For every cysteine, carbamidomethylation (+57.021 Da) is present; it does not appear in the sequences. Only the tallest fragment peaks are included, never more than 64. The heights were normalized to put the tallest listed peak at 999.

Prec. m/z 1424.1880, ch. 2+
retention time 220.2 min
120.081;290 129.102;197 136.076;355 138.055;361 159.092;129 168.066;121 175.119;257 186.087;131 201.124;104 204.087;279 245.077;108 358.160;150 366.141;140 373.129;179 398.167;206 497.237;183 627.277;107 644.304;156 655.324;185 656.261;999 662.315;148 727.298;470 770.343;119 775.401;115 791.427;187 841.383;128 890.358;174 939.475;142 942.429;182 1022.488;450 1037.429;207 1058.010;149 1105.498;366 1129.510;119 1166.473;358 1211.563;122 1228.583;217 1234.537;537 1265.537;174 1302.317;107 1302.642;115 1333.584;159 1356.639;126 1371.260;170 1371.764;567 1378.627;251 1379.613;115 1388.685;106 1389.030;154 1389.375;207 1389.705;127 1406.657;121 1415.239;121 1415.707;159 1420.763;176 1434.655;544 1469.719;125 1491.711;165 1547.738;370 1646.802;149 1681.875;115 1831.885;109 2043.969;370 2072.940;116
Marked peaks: y_3 +CGH at 373.129; y_5 +PW at 656.261; y_6 +A at 727.298; y_7 +Y at 890.358; y_8 +F at 1037.429; y_9 +E at 1166.473; y_10 +V at 1265.537; y_11 +L at 1378.627; y_12 +I at 1491.711; y_17 at 2072.940; b_2 +AN at 186.087; b_6 at 662.315; b_7 +I at 775.401; b_12 at 1356.639; b_13 +I at 1469.719; b_15 +LV at 1681.875; b_6-H2O at 644.304; immonium F at 120.081; immonium Y at 136.076; immonium W at 159.092
Best candidate: ANFETVISTTEYILVEFYAPWCGH
Confidence in the match: almost certain
PTMs: only the fixed ones | Formula: C133H187N29O39S | Precursor error: +12.4 ppm | Share of listed intensity explained: 35% | Source protein: Protein disulfide-isomerase (PDI, Q9GPH2) | Residues: 32-55 | Protein's organism: Bombyx mori | Precursor neutral mass: 2846.361 Da | Termini: one end was not made by the enzyme

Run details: Material from Bombyx mori was analysed. The sample: extract: HILIC glycopeptide enrichment, trypsin in-solution digest. Digestion was done with trypsin. Instrument used: Q Exactive HF. Fragmentation used: HCD.